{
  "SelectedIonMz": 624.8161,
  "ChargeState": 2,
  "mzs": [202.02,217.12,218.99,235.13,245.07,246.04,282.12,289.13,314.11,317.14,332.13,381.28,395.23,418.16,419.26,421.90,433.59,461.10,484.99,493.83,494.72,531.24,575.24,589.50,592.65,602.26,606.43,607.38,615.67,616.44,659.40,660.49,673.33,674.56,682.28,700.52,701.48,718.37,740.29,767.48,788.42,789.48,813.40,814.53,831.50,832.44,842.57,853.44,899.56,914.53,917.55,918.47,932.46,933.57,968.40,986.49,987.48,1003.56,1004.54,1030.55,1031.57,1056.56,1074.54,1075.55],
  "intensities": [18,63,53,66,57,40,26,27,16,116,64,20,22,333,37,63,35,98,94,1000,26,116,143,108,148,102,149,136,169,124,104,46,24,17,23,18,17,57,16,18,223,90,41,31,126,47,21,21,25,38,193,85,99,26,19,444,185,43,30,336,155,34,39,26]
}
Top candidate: AM[Oxidation]LEEQLTAAR 99%
Chemical formula: C51H89N15O19S | Monoisotopic mass: 1247.6180 Da | Share of listed intensity explained: 58% | Bonds covered: 10 of 10 | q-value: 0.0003 | Source protein: Protein Daple (CCDC88C, Q9P219) | Order not fixed by the main ion series: none
Assigned peaks: 218.99 (b2) | 314.11 (b3-H2O) | 317.14 (y3) | 332.13 (b3) | 418.16 (y4) | 419.26 (y4 13C) | 461.10 (b4) | 531.24 (y5) | 589.50 (y10++) | 615.67 (parent-H2O++) | 659.40 (y6) | 660.49 (y6 13C) | 718.37 (b6) | 788.42 (y7) | 789.48 (y7 13C) | 813.40 (b7-H2O) | 831.50 (b7) | 832.44 (b7 13C) | 899.56 (y8-H2O) | 914.53 (b8-H2O) | 917.55 (y8) | 918.47 (y8 13C) | 932.46 (b8) | 933.57 (b8 13C) | 986.49 (b9-NH3) | 987.48 (b9-NH3 13C) | 1003.56 (b9) | 1004.54 (b9 13C) | 1030.55 (y9) | 1031.57 (y9 13C) | 1056.56 (b10-H2O) | 1074.54 (b10) | 1075.55 (b10 13C)

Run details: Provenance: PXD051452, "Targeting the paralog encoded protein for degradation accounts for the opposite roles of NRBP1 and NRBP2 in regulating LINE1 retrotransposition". The sample is from Homo sapiens. Conditions of this sample: strain: MCF-7; material: cells; extract: immunoprecipitate, in-gel trypsin digest. The proteins underwent trypsin digestion. Expect fragment mass errors of up to 0.5 m/z.